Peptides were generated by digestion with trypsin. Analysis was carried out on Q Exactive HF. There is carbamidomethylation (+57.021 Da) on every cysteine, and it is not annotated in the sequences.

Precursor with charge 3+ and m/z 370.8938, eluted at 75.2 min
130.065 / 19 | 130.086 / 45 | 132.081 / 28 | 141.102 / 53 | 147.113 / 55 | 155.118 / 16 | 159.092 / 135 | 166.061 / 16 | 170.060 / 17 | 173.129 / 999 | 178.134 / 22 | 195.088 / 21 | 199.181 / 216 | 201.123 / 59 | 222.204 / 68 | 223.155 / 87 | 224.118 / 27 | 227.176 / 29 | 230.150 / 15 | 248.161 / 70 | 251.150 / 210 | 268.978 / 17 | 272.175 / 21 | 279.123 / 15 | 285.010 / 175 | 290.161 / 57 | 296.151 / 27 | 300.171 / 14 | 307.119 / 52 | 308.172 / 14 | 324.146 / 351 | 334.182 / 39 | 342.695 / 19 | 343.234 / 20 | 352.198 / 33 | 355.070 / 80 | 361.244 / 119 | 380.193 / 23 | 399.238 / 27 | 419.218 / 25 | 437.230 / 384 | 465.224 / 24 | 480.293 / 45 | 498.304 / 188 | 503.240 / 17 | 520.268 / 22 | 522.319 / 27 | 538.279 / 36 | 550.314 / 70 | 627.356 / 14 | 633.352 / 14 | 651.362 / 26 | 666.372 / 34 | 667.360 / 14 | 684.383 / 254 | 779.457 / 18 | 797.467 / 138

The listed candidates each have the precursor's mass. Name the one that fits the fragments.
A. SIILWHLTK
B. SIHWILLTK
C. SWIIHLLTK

SIILWHLTK, labeled A.

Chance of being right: 99%
Assigned peaks:
147.11 y1
248.16 y2
361.24 y3
498.30 y4
684.38 y5
342.70 y5(2+)
797.47 y6
399.24 y6(2+)
201.12 b2
130.09 y1-NH3
230.15 y2-H2O
343.23 y3-H2O
480.29 y4-H2O
666.37 y5-H2O
667.36 y5-NH3
334.18 y5-NH3(2+)
779.46 y6-H2O
173.13 a2
199.18 int II-CO
223.16 int HL-CO
227.18 int II
251.15 int HL
272.18 int LW-CO
296.15 int WH-CO
300.17 int LW
324.15 int WH
352.20 int HLT
437.23 int LWH
538.28 int WHLT
550.31 int ILWH
159.09 immonium W